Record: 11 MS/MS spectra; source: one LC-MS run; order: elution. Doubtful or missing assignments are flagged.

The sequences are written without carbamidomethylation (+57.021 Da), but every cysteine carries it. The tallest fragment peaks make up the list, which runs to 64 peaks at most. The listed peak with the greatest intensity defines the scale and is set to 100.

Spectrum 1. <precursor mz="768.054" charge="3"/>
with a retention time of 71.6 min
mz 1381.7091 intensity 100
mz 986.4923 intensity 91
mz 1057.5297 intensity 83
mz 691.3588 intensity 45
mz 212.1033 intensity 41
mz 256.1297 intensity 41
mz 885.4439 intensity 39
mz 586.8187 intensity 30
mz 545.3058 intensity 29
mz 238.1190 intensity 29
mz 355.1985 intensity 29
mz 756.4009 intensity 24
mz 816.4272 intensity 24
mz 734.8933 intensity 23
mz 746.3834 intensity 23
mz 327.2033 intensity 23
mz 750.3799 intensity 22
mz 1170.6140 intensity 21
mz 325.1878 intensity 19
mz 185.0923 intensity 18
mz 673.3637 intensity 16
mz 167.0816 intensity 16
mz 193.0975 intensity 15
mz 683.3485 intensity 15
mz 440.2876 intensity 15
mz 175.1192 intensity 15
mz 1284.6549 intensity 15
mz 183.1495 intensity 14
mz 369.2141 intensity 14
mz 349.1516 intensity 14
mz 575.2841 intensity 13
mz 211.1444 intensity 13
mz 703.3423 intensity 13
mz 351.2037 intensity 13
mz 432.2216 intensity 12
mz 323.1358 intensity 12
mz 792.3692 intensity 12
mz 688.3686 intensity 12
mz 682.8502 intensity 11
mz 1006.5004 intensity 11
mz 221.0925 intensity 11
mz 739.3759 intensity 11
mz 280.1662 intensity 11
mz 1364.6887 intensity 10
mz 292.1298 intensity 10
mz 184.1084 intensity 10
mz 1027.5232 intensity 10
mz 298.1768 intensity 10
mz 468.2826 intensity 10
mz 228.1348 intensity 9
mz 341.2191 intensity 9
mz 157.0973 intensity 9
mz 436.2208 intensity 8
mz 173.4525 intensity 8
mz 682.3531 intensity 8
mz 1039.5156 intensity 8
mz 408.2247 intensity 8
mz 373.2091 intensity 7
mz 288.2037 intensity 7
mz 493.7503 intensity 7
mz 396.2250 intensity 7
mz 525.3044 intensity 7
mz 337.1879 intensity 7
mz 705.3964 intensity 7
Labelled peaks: no assignments
Rank 1: none found

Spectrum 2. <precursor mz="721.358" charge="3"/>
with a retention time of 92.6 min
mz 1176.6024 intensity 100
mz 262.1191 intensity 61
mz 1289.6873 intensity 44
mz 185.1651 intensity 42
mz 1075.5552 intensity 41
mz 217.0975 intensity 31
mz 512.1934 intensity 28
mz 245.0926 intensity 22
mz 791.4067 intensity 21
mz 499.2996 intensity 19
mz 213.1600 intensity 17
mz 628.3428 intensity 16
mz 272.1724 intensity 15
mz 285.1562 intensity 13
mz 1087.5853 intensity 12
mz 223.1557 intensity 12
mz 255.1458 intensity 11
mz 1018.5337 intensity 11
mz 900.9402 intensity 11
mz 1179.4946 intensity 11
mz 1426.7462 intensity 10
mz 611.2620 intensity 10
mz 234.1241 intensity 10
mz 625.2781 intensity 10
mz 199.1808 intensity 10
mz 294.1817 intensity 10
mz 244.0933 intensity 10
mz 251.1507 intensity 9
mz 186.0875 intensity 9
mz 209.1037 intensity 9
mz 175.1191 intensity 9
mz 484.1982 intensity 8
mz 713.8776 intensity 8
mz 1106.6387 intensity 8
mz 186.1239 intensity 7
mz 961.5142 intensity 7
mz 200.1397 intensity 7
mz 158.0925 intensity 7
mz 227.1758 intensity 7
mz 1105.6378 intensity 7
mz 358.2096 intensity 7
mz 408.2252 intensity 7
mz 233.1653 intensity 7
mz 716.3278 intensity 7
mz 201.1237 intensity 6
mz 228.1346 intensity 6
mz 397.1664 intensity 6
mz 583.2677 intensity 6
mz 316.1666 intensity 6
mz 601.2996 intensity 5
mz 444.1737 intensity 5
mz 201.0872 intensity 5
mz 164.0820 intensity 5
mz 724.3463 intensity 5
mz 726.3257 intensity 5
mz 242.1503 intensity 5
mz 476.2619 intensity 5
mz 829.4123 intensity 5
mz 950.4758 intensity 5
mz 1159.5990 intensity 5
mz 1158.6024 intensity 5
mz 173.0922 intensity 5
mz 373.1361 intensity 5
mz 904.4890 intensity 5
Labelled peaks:
175.1191 y1+ +R
272.1724 y2+ +P
499.2996 y4+ +NL
628.3428 y5+ +E
791.4067 y6+ +Y
904.4890 y7+ +L
961.5142 y8+ +G
1018.5337 y9+ +G
1075.5552 y10+ +G
1176.6024 y11+ +T
1289.6873 y12+ +I
1426.7462 y13+ +H
713.8776 y13++
900.9402 y17++
950.4758 y18++ +V
262.1191 b2+ +FN
158.0925 y1-NH3+
255.1458 y2-NH3+
1158.6024 y11-H2O+
245.0926 b2-NH3+
234.1241 a2+
200.1397 NL-CO internal
209.1037 AH internal
223.1557 HI-CO internal
228.1346 NL internal
244.0933 EN internal
251.1507 HI internal
285.1562 GGGL internal
397.1664 GMAH internal
1159.5990 y11-H2O+ iso1
Rank 1: FNVN[+0.9840]GMAHITGGGLYENLPR picked at isotope +1 (fairly high)
Modifications: deamidation on N4
Theoretical neutral mass: 2160.0422 Da

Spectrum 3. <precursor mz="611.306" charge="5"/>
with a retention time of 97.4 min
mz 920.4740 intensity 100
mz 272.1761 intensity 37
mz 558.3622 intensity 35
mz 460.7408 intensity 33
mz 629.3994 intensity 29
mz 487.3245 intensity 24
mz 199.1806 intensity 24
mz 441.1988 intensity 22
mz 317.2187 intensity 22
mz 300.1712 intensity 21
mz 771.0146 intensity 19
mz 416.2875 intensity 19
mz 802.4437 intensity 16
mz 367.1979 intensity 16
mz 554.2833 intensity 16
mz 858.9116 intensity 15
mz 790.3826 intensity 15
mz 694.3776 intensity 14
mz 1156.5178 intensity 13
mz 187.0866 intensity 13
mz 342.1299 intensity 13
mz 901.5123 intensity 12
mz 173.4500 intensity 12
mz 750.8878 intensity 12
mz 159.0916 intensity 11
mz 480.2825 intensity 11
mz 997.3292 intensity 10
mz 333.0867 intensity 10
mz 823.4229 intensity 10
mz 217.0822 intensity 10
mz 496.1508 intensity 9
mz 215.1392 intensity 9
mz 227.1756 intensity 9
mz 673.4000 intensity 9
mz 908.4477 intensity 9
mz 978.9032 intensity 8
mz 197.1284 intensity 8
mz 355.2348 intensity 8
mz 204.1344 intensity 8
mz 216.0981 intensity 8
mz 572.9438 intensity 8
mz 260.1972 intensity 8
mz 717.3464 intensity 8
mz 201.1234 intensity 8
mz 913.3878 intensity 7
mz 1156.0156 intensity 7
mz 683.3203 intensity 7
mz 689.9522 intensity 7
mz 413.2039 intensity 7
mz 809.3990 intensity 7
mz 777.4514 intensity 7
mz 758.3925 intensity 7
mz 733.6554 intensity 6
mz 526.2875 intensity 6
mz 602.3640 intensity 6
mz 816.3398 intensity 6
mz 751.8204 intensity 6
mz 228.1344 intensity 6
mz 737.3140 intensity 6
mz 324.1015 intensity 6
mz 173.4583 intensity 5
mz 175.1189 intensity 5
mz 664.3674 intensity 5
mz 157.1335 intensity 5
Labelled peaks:
260.1972 y2+ +LK
317.2187 y3+ +G
416.2875 y4+ +V
487.3245 y5+ +A
558.3622 y6+ +A
629.3994 y7+ +A
227.1756 b2+ +IL
355.2348 b3+ +Q
694.3776 b6+ +MHA
809.3990 b7+ +N[+0.9840]
790.3826 b13++
858.9116 b14++ +H
572.9438 b14+++
908.4477 b15++ +V
1156.0156 b19++
771.0146 b19+++
717.3464 b12-NH3++
199.1806 a2+
228.1344 AVG internal
333.0867 CGD internal
496.1508 YCGD internal
1156.5178 b19++ iso1
Rank 1: ILQMHAN[+0.9840]NREEIEHVYCGDIAAAVGLK (fairly high) / ILQMHANN[+0.9840]REEIEHVYCGDIAAAVGLK (very low)
Positional isomers that this scan does not fully resolve.
Modifications: deamidation on N7
Theoretical neutral mass: 3051.4906 Da
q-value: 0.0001

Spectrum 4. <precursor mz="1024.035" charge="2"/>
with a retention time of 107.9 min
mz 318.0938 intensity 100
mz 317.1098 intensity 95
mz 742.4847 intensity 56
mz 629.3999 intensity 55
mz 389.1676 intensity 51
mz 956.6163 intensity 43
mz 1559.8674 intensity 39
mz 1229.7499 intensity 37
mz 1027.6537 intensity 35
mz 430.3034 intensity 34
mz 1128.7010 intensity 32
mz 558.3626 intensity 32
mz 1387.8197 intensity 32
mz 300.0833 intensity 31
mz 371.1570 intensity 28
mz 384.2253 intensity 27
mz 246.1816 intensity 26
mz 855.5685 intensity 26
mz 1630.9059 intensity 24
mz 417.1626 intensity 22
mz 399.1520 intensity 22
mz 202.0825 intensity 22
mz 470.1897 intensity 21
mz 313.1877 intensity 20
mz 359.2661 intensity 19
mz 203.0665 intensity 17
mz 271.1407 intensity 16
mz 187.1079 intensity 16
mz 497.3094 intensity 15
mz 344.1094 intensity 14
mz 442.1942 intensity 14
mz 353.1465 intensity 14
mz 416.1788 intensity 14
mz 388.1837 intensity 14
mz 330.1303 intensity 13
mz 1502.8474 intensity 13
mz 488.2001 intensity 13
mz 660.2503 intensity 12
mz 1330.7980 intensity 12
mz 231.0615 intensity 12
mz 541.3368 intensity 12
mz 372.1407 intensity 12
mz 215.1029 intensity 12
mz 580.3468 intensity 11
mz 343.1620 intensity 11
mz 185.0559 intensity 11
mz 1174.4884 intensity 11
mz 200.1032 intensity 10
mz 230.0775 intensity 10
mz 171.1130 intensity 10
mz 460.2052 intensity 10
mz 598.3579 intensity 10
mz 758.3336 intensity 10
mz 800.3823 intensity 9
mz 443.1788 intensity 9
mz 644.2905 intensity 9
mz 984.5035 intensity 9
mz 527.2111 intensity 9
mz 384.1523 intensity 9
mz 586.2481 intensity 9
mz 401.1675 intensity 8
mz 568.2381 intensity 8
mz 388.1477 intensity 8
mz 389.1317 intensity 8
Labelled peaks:
246.1816 y2+ +VK
359.2661 y3+ +I
430.3034 y4+ +A
558.3626 y5+ +Q
629.3999 y6+ +A
742.4847 y7+ +L
855.5685 y8+ +I
956.6163 y9+ +T
1027.6537 y10+ +A
1128.7010 y11+ +T
1229.7499 y12+ +T
1330.7980 y13+ +T
1387.8197 y14+ +G
1502.8474 y15+ +D
1559.8674 y16+ +G
1630.9059 y17+ +A
203.0665 b2+ +SN[+0.9840]
318.0938 b3+ +D
417.1626 b4+ +V
488.2001 b5+ +A
660.2503 b7+ +GD
541.3368 y5-NH3+
185.0559 b2-H2O+
300.0833 b3-H2O+
399.1520 b4-H2O+
470.1897 b5-H2O+
527.2111 b6-H2O+
1174.4884 b13-H2O+
389.1676 a4+
460.2052 a5+
171.1130 VA internal
187.1079 DV-CO internal
200.1032 AQ internal
215.1029 DV internal
230.0775 GDG internal
231.0615 N[+0.9840]D internal
271.1407 AQA internal
313.1877 LAQ internal
330.1303 N[+0.9840]DV internal
343.1620 DVAG internal
384.2253 LAQA internal
401.1675 N[+0.9840]DVA internal
Rank 1: SN[+0.9840]DVAGDGTTTATILAQAIVK (fairly high)
Modifications: deamidation on N2
Theoretical neutral mass: 2046.0481 Da
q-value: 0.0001

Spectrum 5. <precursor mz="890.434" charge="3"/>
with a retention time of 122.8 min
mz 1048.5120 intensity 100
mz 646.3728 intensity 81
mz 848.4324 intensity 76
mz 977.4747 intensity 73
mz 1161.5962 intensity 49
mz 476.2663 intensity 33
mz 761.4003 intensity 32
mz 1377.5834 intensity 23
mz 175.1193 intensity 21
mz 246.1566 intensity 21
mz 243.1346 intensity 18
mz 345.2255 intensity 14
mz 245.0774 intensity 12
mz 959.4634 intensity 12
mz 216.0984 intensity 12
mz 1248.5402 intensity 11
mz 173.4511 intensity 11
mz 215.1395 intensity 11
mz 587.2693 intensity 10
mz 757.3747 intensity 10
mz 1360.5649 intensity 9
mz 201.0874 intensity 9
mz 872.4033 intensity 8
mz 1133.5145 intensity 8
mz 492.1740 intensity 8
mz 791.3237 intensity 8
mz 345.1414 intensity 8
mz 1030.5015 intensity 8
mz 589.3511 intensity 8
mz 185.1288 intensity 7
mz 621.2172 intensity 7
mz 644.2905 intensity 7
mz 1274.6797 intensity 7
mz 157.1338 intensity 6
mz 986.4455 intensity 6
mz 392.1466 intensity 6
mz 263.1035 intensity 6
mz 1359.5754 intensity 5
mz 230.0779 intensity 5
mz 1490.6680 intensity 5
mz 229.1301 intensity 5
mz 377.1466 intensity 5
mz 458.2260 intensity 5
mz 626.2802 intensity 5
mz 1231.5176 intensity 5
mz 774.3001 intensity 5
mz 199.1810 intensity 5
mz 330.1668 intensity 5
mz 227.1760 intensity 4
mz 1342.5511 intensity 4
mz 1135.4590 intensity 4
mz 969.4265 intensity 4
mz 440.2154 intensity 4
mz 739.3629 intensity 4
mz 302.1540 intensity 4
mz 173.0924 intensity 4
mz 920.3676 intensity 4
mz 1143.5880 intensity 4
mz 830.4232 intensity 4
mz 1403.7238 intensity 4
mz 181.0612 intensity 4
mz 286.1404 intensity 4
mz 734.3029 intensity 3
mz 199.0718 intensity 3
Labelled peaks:
175.1193 y1+ +R
246.1566 y2+ +A
345.2255 y3+ +V
243.1346 b2+ +IE
330.1668 b3+ +S
458.2260 b4+ +Q
587.2693 b5+ +E
644.2905 b6+ +G
757.3747 b7+ +L
872.4033 b8+ +N[+0.9840]
986.4455 b9+ +N
1133.5145 b10+ +F
1248.5402 b11+ +D
1377.5834 b12+ +E
1490.6680 b13+ +I
229.1301 y2-NH3+
440.2154 b4-H2O+
626.2802 b6-H2O+
739.3629 b7-H2O+
969.4265 b9-NH3+
1231.5176 b11-NH3+
1359.5754 b12-H2O+
1360.5649 b12-NH3+
215.1395 a2+
286.1404 GLN[+0.9840] internal
345.1414 ESQ internal
377.1466 N[+0.9840]NF internal
392.1466 FDE internal
492.1740 N[+0.9840]NFD internal
Rank 1: IESQEGLN[+0.9840]NFDEILEASDGIM[+15.9949]VAR picked at isotope +2 (medium) / IESQEGLNN[+0.9840]FDEILEASDGIM[+15.9949]VAR picked at isotope +2 (very low)

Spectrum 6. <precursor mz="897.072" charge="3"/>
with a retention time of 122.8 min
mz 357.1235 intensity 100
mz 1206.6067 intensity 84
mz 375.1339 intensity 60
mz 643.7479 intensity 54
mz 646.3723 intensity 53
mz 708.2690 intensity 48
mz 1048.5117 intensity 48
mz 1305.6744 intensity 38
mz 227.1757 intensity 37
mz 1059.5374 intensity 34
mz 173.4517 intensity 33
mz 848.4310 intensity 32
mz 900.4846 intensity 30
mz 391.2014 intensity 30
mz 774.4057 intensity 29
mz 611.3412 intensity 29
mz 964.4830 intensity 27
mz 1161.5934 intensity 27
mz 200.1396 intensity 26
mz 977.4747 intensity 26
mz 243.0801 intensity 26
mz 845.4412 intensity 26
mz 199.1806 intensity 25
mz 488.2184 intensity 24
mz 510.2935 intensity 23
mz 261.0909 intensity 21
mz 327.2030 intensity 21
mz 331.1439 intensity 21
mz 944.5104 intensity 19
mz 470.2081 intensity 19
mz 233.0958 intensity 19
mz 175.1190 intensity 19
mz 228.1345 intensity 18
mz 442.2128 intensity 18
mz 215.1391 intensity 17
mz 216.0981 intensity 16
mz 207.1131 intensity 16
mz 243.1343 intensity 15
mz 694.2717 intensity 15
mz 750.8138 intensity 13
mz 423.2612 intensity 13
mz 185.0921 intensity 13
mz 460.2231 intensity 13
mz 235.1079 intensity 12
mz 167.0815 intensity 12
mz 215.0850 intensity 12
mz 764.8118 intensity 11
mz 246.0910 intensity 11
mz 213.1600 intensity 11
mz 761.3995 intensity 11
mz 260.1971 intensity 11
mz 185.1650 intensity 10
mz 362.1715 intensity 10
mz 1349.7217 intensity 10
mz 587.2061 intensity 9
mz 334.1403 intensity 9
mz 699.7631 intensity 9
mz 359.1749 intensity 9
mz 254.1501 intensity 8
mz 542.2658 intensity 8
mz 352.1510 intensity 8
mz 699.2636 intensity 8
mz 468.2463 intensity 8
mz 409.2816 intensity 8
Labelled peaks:
175.1190 y1+ +R
646.3723 y6+
761.3995 y7+ +D
848.4310 y8+ +S
977.4747 y9+ +E
1048.5117 y10+ +A
1161.5934 y11+ +L
243.1343 b2+ +IE
215.1391 a2+
Rank 1: IESQEGLDNFDEILAESDGIMVAR + a calcium ion in place of two protons (+37.947 Da) (site open) (low)

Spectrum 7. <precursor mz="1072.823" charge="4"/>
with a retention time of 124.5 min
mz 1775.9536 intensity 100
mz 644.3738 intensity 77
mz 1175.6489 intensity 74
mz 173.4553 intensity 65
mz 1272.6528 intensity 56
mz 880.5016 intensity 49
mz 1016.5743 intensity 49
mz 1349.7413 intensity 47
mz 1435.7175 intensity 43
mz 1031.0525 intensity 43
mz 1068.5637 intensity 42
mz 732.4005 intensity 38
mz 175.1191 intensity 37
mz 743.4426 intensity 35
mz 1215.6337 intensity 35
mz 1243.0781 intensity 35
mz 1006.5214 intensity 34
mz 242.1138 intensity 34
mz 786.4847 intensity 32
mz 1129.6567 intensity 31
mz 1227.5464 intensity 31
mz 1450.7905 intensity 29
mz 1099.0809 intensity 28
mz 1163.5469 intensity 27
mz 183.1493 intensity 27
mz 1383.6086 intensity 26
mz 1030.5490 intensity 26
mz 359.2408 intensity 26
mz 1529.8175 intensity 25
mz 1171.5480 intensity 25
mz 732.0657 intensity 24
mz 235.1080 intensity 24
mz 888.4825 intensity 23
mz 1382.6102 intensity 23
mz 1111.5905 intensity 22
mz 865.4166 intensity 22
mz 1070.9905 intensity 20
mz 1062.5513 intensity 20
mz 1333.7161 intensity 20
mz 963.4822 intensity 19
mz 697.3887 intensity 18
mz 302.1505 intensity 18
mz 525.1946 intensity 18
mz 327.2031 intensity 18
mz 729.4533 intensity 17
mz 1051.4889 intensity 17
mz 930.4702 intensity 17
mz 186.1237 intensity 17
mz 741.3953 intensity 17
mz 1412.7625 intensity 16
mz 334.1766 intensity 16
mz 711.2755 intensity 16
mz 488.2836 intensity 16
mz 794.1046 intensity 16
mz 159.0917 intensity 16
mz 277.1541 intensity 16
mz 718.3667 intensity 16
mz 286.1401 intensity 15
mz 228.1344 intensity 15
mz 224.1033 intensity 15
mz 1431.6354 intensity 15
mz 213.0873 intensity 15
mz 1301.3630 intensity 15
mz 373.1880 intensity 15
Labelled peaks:
175.1191 y1+ +R
786.4847 y7+
1016.5743 y9+ +TE
1129.6567 y10+ +I
1349.7413 y12+ +GY
1450.7905 y13+ +T
1775.9536 y16+ +PDL
888.4825 y16++
228.1344 b2+ +GK[+42.0106]
1068.5637 prec-NH3++++
224.1033 PGS-H2O internal
242.1138 PGS internal
334.1766 GYI internal
Rank 1: GK[+42.0106]PGSITQIPILTM[+15.9949]PEDDITHPIPDLTGYITEGQIILSR (very low) / [+42.0106]-GKPGSITQIPILTM[+15.9949]PEDDITHPIPDLTGYITEGQIILSR (very low)
Positional isomers that this scan does not fully resolve.

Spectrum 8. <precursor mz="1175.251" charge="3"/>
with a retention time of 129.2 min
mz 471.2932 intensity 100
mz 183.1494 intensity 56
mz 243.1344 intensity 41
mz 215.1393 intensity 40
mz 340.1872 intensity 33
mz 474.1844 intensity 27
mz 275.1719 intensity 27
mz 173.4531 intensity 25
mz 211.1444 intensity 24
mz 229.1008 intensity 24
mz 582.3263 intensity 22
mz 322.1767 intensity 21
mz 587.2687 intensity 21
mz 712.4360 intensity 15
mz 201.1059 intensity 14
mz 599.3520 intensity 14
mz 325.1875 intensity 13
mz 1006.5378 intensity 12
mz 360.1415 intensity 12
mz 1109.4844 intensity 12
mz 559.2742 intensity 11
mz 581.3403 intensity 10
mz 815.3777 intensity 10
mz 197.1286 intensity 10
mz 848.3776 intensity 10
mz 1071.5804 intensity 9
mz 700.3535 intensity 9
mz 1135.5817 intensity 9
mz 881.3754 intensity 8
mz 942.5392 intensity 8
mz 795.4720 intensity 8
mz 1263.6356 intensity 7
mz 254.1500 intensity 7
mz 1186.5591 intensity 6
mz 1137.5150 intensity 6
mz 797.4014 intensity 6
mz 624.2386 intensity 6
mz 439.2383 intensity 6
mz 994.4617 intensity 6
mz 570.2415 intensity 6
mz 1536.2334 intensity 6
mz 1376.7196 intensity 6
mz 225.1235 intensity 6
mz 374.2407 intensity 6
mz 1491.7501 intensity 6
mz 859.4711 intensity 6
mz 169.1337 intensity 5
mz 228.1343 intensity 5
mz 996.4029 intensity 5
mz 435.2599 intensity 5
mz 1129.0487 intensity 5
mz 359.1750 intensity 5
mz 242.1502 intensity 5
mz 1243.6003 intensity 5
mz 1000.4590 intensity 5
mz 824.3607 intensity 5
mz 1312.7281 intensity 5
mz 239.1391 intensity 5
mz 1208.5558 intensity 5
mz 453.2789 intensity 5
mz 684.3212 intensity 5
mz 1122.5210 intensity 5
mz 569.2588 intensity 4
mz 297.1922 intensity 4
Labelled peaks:
275.1719 y3+ +GAK
374.2407 y4+ +V
471.2932 y5+ +P
599.3520 y6+ +Q
712.4360 y7+ +I
859.4711 y8+ +M[+15.9949]
1006.5378 y9+ +F
1135.5817 y10+ +E
1263.6356 y11+ +Q
1376.7196 y12+ +L
1491.7501 y13+ +D
1129.0487 y22++
1186.5591 y23++ +N[+0.9840]
1536.2334 y29++
243.1344 b2+ +EL
340.1872 b3+ +P
582.3263 y6-NH3+
795.4720 y8-CH4SO+
942.5392 y9-CH4SO+
1071.5804 y10-CH4SO+
1312.7281 y12-CH4SO+
225.1235 b2-H2O+
322.1767 b3-H2O+
435.2599 b4-H2O+
215.1393 a2+
169.1337 PV-CO internal
183.1494 LP-CO internal
197.1286 PV internal
201.1059 PM-CO internal
211.1444 LP internal
228.1343 NI internal
229.1008 PM internal
242.1502 LQ internal
254.1500 PVG internal
325.1875 QPV internal
359.1750 MNI internal
360.1415 PMM internal
439.2383 PLPM internal
474.1844 PMMN internal
587.2687 PMMNI internal
684.3212 PLPMMN internal
700.3535 PMMNIL internal
Rank 1: ELPLPMMNILN[+0.9840]GGAHADSAVDLQEFM[+15.9949]IQPVGAK (fairly high)
Modifications: deamidation on N11 and oxidation on M26
Theoretical neutral mass: 3522.7197 Da
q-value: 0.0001

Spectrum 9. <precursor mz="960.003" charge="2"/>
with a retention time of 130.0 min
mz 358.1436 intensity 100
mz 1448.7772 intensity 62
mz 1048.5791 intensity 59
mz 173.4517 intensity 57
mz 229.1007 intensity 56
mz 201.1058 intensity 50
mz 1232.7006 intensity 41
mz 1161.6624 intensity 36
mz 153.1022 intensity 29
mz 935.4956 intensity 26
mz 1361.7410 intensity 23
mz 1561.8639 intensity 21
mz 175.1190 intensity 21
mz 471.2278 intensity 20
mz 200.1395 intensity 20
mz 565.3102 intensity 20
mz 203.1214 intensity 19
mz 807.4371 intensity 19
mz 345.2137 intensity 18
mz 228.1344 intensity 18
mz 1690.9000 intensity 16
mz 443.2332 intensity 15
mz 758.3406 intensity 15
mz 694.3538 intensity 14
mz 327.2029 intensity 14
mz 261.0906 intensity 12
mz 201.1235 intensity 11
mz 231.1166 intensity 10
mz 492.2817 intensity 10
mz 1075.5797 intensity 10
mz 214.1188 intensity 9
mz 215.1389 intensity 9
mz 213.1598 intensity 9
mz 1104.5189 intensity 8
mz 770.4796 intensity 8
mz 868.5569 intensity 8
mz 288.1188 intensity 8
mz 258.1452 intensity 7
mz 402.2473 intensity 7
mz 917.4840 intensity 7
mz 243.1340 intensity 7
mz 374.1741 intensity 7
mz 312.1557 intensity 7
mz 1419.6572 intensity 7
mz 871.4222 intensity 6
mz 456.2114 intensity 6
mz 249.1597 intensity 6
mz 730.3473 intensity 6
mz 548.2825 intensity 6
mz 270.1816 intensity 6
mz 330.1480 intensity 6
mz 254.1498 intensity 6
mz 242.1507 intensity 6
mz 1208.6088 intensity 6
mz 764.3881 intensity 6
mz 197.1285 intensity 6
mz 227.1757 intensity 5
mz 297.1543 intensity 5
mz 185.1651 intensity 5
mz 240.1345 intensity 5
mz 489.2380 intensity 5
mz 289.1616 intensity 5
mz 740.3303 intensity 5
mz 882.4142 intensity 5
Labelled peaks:
175.1190 y1+ +R
289.1616 y2+ +N
402.2473 y3+ +L
565.3102 y4+ +Y
694.3538 y5+ +E
807.4371 y6+ +L
935.4956 y7+ +Q
1048.5791 y8+ +L
1161.6624 y9+ +I
1232.7006 y10+ +A
1361.7410 y11+ +E
1448.7772 y12+ +S
1561.8639 y13+ +I
1690.9000 y14+ +E
229.1007 b2+ +PM
358.1436 b3+ +E
471.2278 b4+ +I
758.3406 b7+ +SEA
871.4222 b8+ +I
548.2825 y4-NH3+
917.4840 y7-H2O+
740.3303 b7-H2O+
201.1058 a2+
330.1480 a3+
443.2332 a4+
730.3473 a7+
200.1395 LN-CO internal
201.1235 IS internal
215.1389 EI-CO internal
227.1757 IL internal
228.1344 LN internal
242.1507 LQ internal
243.1340 EI internal
261.0906 ME internal
288.1188 SEA internal
374.1741 MEI internal
Rank 1: PMEISEAILQLEYLNR (high)
Modifications: none
Theoretical neutral mass: 1917.9870 Da
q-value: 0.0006

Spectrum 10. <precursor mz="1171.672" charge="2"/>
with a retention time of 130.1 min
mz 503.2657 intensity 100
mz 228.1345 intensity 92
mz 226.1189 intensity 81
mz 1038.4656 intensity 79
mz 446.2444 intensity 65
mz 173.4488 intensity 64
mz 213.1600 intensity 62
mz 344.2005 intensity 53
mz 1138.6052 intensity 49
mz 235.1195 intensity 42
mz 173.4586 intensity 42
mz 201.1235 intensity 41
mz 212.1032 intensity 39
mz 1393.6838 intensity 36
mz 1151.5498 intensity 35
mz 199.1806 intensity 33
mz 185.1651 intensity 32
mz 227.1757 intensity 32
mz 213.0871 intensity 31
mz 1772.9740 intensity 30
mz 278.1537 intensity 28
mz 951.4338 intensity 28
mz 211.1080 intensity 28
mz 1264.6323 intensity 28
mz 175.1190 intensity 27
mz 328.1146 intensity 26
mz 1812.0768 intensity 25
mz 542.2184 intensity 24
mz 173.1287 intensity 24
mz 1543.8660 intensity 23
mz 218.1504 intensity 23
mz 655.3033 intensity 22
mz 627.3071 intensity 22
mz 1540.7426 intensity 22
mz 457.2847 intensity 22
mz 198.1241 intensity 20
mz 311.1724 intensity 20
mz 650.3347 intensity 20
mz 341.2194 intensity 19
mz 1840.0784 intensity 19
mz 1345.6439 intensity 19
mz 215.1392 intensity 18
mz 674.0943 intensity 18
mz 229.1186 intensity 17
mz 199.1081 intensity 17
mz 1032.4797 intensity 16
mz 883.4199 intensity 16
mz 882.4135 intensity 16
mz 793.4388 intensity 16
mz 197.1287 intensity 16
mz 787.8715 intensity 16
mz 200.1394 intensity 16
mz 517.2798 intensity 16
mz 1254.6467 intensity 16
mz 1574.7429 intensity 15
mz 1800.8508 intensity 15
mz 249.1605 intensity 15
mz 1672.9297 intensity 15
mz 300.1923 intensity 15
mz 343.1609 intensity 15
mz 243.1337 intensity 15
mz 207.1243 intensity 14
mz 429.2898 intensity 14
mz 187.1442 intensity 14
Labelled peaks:
278.1537 y2+ +MK
503.2657 y4+ +PQ
650.3347 y5+ +F
1543.8660 y13+
1772.9740 y16+ +TGA
213.1600 b2+ +LV
344.2005 b3+ +M
457.2847 b4+ +L
1840.0784 b17+
185.1651 a2+
429.2898 a4+
1812.0768 a17+
226.1189 GAP internal
Rank 1: LVMLLTGAPSIRDVILFPQMK (fairly high)
Modifications: none
Theoretical neutral mass: 2341.3266 Da
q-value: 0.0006

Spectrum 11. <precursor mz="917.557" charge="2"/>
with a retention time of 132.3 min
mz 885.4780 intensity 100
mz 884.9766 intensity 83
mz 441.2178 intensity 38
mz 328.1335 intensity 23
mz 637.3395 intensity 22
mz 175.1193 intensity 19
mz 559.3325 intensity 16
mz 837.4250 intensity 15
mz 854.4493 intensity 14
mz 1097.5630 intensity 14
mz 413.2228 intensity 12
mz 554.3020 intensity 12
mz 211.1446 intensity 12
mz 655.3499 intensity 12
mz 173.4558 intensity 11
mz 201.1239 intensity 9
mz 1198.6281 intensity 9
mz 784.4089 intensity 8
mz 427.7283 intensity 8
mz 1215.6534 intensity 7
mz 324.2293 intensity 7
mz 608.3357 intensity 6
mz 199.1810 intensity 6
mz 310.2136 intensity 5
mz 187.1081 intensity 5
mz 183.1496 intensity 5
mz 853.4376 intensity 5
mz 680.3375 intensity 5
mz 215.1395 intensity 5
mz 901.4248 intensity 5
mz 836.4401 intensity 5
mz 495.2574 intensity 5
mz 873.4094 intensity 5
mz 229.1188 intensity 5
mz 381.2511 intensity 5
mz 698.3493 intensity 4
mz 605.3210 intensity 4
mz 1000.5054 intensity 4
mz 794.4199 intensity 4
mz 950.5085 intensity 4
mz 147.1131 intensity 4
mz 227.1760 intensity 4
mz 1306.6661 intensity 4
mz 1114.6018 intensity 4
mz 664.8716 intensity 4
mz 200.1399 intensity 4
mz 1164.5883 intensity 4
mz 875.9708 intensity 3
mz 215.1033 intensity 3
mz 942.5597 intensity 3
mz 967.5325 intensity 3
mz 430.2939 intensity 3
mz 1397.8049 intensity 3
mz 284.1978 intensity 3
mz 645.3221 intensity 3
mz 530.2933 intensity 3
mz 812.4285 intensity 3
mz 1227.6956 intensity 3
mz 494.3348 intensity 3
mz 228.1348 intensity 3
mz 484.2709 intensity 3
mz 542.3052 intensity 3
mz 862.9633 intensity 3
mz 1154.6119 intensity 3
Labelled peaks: no assignments
Rank 1: unidentified

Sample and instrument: Organism of origin: Fusobacterium nucleatum subsp. nucleatum ATCC 23726. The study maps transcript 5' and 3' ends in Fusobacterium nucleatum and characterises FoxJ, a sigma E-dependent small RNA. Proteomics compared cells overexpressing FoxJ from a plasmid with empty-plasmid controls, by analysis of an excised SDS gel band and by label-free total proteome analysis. Sample details: strain: ATCC 23726; material: cells; genome: NZ_CP028109.1. Digested with trypsin. Instrument = Orbitrap Fusion; fragmentation = HCD.